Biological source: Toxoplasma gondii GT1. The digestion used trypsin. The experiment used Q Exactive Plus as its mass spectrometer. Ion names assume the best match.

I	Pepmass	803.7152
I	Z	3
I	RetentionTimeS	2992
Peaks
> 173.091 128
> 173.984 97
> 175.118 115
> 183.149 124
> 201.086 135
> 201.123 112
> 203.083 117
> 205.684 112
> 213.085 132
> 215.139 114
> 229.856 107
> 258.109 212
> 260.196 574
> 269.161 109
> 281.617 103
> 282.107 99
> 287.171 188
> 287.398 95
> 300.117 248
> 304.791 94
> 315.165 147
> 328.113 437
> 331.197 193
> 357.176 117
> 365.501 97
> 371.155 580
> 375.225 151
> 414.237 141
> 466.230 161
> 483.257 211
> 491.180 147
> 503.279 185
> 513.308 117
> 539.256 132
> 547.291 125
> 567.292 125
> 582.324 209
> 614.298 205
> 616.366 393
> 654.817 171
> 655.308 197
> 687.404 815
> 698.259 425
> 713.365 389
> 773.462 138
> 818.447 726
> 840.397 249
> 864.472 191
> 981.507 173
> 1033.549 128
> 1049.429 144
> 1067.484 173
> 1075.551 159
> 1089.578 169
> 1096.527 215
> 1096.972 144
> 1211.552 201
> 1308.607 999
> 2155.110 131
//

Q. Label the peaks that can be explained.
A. {"260.196": "y2 +IK", "375.225": "y3 +D", "503.279": "y4 +Q", "616.366": "y5 +L", "687.404": "y6 +A", "818.447": "y7 +M", "981.507": "y8 +Y", "1096.527": "y9 +D", "1211.552": "y10 +D", "1308.607": "y11 +P", "654.817": "y11^2+", "315.165": "b4", "414.237": "b5 +V", "614.298": "b7-18", "713.365": "b8-18", "287.171": "a4", "203.083": "int MA", "213.085": "int PD", "282.107": "int PSD-18", "300.117": "int PSD", "328.113": "int PDD", "357.176": "int LQD", "371.155": "int PSDA", "491.180": "int PDDY"}

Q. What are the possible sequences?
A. GTGVVMSVPSDAPDDYMALQDIK (prob. 99%)